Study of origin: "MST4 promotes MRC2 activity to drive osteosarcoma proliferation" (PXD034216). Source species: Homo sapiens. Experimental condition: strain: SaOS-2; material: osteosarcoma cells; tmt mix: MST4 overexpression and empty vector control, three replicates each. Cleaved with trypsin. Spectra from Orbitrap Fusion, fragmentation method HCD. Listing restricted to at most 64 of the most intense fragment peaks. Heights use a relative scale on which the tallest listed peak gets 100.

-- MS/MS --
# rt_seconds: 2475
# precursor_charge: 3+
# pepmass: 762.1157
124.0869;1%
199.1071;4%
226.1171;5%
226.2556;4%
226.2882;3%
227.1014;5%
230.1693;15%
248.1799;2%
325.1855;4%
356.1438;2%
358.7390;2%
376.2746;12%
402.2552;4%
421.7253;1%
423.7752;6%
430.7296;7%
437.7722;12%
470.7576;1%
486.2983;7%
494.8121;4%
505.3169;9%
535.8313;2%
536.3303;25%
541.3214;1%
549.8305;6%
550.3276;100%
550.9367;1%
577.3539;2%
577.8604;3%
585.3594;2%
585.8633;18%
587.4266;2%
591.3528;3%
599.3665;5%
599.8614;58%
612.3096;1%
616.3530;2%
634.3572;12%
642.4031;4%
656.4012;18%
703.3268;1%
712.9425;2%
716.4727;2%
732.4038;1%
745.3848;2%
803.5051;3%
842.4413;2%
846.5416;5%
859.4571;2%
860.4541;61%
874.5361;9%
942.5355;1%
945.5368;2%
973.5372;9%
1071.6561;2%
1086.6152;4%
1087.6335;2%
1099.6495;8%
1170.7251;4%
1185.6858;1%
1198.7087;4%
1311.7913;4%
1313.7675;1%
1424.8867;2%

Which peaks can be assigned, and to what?
376.2746 -> y1, 505.3169 -> y2, 634.3572 -> y3, 860.4541 -> y5, 430.7296 -> y5^2, 973.5372 -> y6, 1086.6152 -> y7, 1185.6858 -> y8, 1313.7675 -> y9, 587.4266 -> b1, 716.4727 -> b2, 358.7390 -> b2^2, 803.5051 -> b3, 402.2552 -> b3^2, 874.5361 -> b4, 437.7722 -> b4^2, 486.2983 -> b5^2, 1099.6495 -> b6, 550.3276 -> b6^2, 1198.7087 -> b7, 599.8614 -> b7^2, 1311.7913 -> b8, 656.4012 -> b8^2, 1424.8867 -> b9, 712.9425 -> b9^2, 616.3530 -> y3-H2O, 745.3848 -> y4-H2O, 842.4413 -> y5-H2O, 421.7253 -> y5-H2O^2, 541.3214 -> b6-H2O^2, 591.3528 -> b7-NH3^2, 846.5416 -> a4, 1071.6561 -> a6, 1170.7251 -> a7, 199.1071 -> internal PE-CO, 226.1171 -> internal PQ, 227.1014 -> internal PE, 325.1855 -> internal PQV, 356.1438 -> internal PEE, 230.1693 -> cleaved tag

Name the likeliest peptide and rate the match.
[+229.1629]-K[+229.1629]ESAPQVLLPEEEK[+229.1629] 99%

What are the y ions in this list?
y1, y2, y3, y5, y6, y7, y8 and y9.

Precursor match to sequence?
The deviation from the calculated m/z of 762.1171 is -1.8 ppm.